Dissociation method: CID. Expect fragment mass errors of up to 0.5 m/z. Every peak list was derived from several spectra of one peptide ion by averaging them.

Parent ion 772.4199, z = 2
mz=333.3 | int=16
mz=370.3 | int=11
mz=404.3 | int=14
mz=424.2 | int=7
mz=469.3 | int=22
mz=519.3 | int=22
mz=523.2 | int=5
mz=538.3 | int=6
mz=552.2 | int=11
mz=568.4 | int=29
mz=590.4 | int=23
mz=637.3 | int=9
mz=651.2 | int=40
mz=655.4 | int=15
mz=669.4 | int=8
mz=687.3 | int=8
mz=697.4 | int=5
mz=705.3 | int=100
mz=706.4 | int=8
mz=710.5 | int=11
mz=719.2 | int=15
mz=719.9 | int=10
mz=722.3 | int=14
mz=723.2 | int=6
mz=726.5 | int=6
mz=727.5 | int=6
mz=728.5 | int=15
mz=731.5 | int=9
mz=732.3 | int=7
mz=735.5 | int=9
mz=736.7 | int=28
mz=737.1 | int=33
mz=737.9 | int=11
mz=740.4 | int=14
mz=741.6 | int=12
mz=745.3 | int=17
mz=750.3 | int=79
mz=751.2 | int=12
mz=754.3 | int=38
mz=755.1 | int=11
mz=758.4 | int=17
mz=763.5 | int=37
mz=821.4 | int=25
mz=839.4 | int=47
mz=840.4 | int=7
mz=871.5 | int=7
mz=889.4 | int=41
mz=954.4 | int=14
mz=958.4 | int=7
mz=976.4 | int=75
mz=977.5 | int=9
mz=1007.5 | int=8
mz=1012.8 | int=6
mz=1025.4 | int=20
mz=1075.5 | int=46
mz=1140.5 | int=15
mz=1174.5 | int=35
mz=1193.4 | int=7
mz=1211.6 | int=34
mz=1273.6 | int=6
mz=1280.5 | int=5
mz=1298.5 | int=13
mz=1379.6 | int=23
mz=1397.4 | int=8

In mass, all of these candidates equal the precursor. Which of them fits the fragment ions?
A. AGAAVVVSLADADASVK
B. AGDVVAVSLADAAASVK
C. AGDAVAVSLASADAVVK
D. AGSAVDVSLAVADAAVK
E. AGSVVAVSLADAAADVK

Option A.

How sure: 99%
Labelled peaks: 333.3: y3, 370.3: b5, 404.3: y4, 469.3: b6, 519.3: y5, 538.3: y11 2+, 568.4: b7, 590.4: y6, 637.3: b8-H2O or y13 2+, 655.4: b8, 687.3: y7-H2O, 705.3: y7, 706.4: y7 isotope, 737.1: y16 2+, 740.4: a9, 750.3: b9-H2O, 751.2: b9-H2O isotope, 758.4: y8-H2O, 763.5: prec-H2O 2+, 821.4: b10-H2O, 839.4: b10, 840.4: b10 isotope, 871.5: y9-H2O, 889.4: y9, 954.4: b11, 958.4: y10-H2O, 976.4: y10, 977.5: y10 isotope, 1007.5: b12-H2O, 1025.4: b12, 1075.5: y11, 1140.5: b13, 1174.5: y12, 1193.4: b14-H2O, 1211.6: b14, 1273.6: y13, 1280.5: b15-H2O, 1298.5: b15, 1379.6: b16-H2O